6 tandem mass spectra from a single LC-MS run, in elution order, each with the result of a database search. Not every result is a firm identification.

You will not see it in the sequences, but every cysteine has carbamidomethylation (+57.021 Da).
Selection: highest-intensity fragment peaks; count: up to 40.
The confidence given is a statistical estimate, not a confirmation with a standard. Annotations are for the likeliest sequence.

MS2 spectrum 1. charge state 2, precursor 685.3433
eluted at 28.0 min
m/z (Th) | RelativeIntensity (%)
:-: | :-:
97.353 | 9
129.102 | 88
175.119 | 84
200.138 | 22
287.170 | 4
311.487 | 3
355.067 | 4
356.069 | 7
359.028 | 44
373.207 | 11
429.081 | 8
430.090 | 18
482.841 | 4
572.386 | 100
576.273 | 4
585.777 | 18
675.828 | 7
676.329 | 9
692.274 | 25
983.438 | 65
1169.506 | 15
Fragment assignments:
175.119: y1
200.138: b2
287.170: b3
576.273: y10-H2O++
675.828: precursor-H2O++
676.329: precursor-NH3++
692.274: y6
983.438: y8
Candidate: AKSVYKTDDADR with an M+1 precursor (confidence 0.75)

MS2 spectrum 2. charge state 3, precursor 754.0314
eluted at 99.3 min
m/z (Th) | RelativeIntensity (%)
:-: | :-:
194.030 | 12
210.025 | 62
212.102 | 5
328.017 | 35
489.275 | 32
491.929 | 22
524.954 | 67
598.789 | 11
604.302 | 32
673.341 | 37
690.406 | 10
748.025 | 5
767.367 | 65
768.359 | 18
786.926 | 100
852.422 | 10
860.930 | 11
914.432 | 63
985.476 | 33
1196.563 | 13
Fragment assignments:
212.102: internal-NP
489.275: y4
598.789: y10++
604.302: y5
748.025: precursor-NH3+++
767.367: y6
914.432: y7
985.476: y8
1196.563: y10
Candidate: ANKEQYKSNPNAFYDSLNR with an M+1 precursor (confidence 0.85)
Modifications: none | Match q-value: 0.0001 | Residues the ladder does not order: A1-N9, P10-N11, S16-R19

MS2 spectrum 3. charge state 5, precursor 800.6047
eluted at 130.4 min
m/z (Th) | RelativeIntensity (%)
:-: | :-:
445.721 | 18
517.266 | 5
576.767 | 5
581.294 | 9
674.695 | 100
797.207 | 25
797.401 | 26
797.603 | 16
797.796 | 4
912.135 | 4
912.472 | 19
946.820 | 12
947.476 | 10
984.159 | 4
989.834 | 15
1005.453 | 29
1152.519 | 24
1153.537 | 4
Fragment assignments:
445.721: y8++
517.266: b10++
576.767: y10++
581.294: b11++
797.207: precursor-NH3^5
797.401: precursor-NH3^5 isotope
797.603: precursor-NH3^5 2nd isotope
912.135: b27+++
946.820: y27+++
1005.453: y9
1152.519: y10
Candidate: HTKPNPMAGVQGGIVEKEAPLHASNVAIFN(deam)GETNKADR (confidence 0.50) / HTKPNPMAGVQGGIVEKEAPLHASNVAIFNGETN(deam)KADR (confidence 0.05)
The site of the modification is ambiguous.

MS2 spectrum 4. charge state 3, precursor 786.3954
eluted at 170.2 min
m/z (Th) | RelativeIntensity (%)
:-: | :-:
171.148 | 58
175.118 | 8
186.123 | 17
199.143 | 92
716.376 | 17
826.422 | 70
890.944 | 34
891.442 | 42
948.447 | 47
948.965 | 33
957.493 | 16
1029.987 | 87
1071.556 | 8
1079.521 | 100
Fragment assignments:
171.148: a2
175.118: y1
199.143: b2
826.422: y14++
890.944: y15++
891.442: y15++ isotope
1029.987: y17++
1079.521: y18++
Candidate: VVVYDEPGTTRDSIYIPFER with an M+1 precursor (confidence 0.90)
Modifications: none | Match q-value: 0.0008 | Residues the ladder does not order: Y4-D5, P7-E19

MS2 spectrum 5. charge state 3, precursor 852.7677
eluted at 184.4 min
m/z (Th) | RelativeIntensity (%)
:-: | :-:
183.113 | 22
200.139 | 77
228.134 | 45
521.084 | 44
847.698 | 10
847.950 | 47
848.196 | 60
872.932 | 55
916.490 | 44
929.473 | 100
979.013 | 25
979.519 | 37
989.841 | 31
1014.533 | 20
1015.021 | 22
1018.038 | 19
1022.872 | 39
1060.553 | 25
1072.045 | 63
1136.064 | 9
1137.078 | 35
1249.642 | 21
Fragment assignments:
872.932: y16++
929.473: y17++
979.013: y18++
979.519: y18++ isotope
1014.533: y19++
1072.045: y20++
1136.064: y22++
1249.642: y24++
Candidate: GLNGADAVLALDDVAVTNRDAHYGK with an M+1 precursor (confidence 0.45) / GLNGADAVLALDDIAVSNRDAHYGK with an M+1 precursor (confidence 0.40)
The fragments do not clearly separate these candidates.

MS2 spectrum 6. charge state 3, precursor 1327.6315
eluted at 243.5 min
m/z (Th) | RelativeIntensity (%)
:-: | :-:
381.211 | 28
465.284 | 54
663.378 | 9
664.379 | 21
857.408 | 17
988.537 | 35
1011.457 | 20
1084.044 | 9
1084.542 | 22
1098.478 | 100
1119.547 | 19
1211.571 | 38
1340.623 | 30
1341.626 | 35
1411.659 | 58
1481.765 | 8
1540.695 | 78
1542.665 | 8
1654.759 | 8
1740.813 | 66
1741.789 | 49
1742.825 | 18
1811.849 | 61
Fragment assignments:
381.211: y3
465.284: internal-PKPAA
664.379: b7
1011.457: y8
1084.044: b21++
1084.542: b21++ isotope
1098.478: y9
1119.547: b22++
1211.571: y10
1340.623: y11
1341.626: y11 isotope
1411.659: y12
1540.695: y13
1740.813: y15
1811.849: y16
Candidate: AQPKPAAPTPDFDSSQLSSQIASLEAELSNEQQMYAK with an M+3 precursor (confidence 0.40) / AQPKPAAPTPDFDSSQ(deam)LSSQIASLEAELSNEQQMYAK with an M+2 precursor (confidence 0.30) / AQPKPAAPTPDFDSSQLSSQ(deam)IASLEAELSNEQQMYAK with an M+2 precursor (confidence 0.20)
The extra dalton could be deamidation or an isotope peak.

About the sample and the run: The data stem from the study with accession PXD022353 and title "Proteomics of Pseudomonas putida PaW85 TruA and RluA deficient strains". The sample originates from Pseudomonas putida KT2440. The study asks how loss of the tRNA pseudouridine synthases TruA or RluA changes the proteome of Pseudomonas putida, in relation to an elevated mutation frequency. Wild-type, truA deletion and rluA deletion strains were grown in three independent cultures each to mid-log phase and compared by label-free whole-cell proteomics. Sample conditions: strain: PaW85 (KT2440 isogenic); material: whole cells; genotype: rluA deletion; medium: M9 glucose + casamino acids; time: mid-log phase. Cleavage enzyme: trypsin. The peptides were measured on LTQ Orbitrap XL.